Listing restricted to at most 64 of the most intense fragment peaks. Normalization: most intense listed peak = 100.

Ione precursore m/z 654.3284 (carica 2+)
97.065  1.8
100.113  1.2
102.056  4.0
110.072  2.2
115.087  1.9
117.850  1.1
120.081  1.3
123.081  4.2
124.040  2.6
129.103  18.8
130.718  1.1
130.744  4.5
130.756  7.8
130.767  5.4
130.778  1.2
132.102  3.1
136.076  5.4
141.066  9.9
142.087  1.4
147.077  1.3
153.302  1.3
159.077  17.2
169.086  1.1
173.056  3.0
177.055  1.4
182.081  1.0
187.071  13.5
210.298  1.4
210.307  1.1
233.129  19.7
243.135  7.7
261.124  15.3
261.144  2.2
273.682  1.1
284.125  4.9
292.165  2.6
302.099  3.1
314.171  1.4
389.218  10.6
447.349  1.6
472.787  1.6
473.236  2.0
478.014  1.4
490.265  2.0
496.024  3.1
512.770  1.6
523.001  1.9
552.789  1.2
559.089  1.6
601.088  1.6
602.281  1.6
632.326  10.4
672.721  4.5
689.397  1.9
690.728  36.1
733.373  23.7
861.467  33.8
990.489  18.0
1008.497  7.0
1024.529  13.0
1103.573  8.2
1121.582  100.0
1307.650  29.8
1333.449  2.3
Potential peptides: {"GEPYKTAKGDEL": "secure"}
Mods: none; Molecular formula: C57H90N14O21; Monoisotopic mass: 1306.6405 Da; From protein: AF4/FMR2 family member 1 (AFF1, P51825); Location: 42-53; Taxon: Homo sapiens
Fragment assignments:
Imm-E	102.056
y(1)+	132.102
Imm-Y	136.076
a(2)+	159.077
int(GD)	173.056
b(2)+	187.071
int(PY-CO)	233.129
y(2)-H2O+	243.135
int(PY)	261.124
y(2)+	261.144
b(3)+	284.125
int(YK)	292.165
int(GDE)	302.099
int(PYK)	389.218
int(PYKT)	490.265
y(9)++	512.770
y(10)-NH3++	552.789
y(6)+	632.326
int(PYKTAK)	689.397
y(7)+	733.373
y(8)+	861.467
y(9)+	1024.529
y(10)-H2O+	1103.573
y(10)+	1121.582
parent+	1307.650

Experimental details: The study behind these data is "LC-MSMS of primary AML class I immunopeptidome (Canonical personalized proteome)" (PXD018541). Species of origin: Homo sapiens. About 98 million thawed leukemic blasts were snap-frozen. MHC class I peptides were immunopurified and analysed by label-free LC-MS/MS on a Q Exactive HF, mostly in two technical replicates per sample. Sample details: material: leukemic blasts; clinical group: acute myeloid leukemia; extract: MHC class I peptides. Proteolytic digestion was not part of the sample preparation. Mass spectrometer used: Q Exactive HF.